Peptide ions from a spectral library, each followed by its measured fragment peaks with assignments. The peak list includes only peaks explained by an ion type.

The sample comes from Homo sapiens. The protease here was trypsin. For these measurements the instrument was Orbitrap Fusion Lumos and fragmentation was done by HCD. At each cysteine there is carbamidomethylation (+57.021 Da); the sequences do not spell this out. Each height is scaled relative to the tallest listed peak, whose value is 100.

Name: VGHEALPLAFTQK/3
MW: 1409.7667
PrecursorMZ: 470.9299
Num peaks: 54
129.102 7 a2
130.086 2 y1-NH3
147.113 6 y1
167.093 2 int. GH-CO
183.149 18 int. LP-CO
191.118 7 int. AF-CO
195.087 6 int. GH
211.144 12 int. LP
212.103 2 b4++
219.113 6 int. AF
221.128 2 int. FT-CO
230.113 11 int. TQ
231.113 3 int. FT-H2O
249.123 2 int. FT
257.161 10 y2-H2O
258.145 15 y2-NH3
262.148 5 y4++
267.108 2 int. HE
275.171 9 y2
282.181 6 int. ALP
288.660 2 y5-H2O++
294.156 7 b3
297.666 4 y5++
304.164 6 b6++
320.135 5 int. HEA-H2O
324.130 8 int. GHE
338.145 4 int. HEA
352.690 59 b7++
358.208 3 y3-H2O
376.219 26 y3
395.167 14 int. GHEA
402.734 72 y7++
409.232 12 b8++
423.198 11 b4
429.249 2 int. PLAF
444.751 9 b9++
451.230 2 int. HEAL
465.259 3 parent-NH3+++
466.241 5 a5
476.225 3 b5-H2O
494.236 37 b5
505.277 6 y4-H2O
523.287 42 y4
576.314 5 y5-H2O
579.324 11 a6
589.309 7 b6-H2O
594.324 95 y5
607.320 100 b6
676.375 3 a7
704.373 8 b7
707.408 33 y6
804.460 26 y7
817.456 12 b8
888.493 5 b9
Confidence: high